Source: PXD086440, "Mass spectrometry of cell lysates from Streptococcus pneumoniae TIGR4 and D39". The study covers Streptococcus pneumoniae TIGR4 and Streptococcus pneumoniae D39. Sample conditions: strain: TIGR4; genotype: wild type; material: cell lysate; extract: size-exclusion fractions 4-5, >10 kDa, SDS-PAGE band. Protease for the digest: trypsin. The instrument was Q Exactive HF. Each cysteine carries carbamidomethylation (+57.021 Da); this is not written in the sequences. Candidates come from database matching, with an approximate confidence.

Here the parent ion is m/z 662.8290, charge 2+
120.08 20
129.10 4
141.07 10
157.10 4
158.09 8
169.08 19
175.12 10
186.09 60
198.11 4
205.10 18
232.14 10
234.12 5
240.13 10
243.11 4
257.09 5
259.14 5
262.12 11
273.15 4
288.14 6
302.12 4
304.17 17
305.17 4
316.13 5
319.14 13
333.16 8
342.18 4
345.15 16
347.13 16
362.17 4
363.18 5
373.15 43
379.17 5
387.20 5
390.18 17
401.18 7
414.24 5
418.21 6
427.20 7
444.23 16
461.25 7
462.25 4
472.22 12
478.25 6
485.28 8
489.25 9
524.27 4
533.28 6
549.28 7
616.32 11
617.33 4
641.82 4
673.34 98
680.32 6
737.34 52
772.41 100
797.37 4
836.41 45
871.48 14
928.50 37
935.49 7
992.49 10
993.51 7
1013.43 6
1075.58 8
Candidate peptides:
* ANFGVVGM(ox)AVMGR - possible
* ANFGVVGMAVM(ox)GR - possible
These differ only in where the modification sits.
Organism: Streptococcus pneumoniae
Peak labels (first sequence): 175.12 y1, 232.14 y2, 363.18 y3, 462.25 y4, 533.28 y5, 680.32 y6, 737.34 y7, 836.41 y8, 935.49 y9, 992.49 y10, 186.09 b2, 333.16 b3, 390.18 b4, 489.25 b5, 673.34 y7-CH4SO, 772.41 y8-CH4SO, 871.48 y9-CH4SO, 928.50 y10-CH4SO, 1075.58 y11-CH4SO, 316.13 b3-NH3, 373.15 b4-NH3, 472.22 b5-NH3, 158.09 a2, 461.25 a5, 288.14 internal VMG, 304.17 internal FGV, 319.14 internal NFG, 418.21 internal NFGV, 120.08 Imm-F